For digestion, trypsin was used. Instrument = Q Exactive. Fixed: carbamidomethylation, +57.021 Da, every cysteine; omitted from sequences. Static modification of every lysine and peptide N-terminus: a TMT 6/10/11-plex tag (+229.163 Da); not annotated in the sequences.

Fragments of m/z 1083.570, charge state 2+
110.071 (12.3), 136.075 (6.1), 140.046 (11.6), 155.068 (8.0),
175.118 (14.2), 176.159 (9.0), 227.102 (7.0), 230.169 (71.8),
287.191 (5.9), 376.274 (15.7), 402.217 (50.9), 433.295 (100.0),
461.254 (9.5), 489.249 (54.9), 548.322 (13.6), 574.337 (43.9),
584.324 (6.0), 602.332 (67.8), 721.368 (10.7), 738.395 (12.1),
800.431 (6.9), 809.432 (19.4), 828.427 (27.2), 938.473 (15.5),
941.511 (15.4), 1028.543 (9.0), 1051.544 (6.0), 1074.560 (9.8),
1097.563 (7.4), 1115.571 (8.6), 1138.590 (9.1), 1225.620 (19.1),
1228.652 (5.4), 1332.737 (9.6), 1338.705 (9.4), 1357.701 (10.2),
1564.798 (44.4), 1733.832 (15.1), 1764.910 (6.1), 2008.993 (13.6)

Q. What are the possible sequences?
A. GDSLPELSSIEAW[Trp->Kynurenin]DGK - 90%

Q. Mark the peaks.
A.
- 376.274: y1
- 433.295: y2
- 548.322: y3
- 738.395: y4
- 809.432: y5
- 938.473: y6
- 1138.590: y8
- 1225.620: y9
- 1338.705: y10
- 1564.798: y12
- 1764.910: y14
- 287.191: b1
- 402.217: b2
- 489.249: b3
- 602.332: b4
- 828.427: b6
- 941.511: b7
- 1028.543: b8
- 1115.571: b9
- 1228.652: b10
- 1357.701: b11
- 1733.832: b14
- 721.368: y4-NH3
- 584.324: b4-H2O
- 1097.563: b9-H2O
- 461.254: a3
- 574.337: a4
- 800.431: a6
- 1074.560: prec-H2O^2
- 227.102: internal PE
- 230.169: whole tag

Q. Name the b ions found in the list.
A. b1, b2, b3, b4, b6, b7, b8, b9, b10, b11 and b14.

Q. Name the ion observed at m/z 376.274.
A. m/z 376.274: y1, the last residue (K), charge 1+.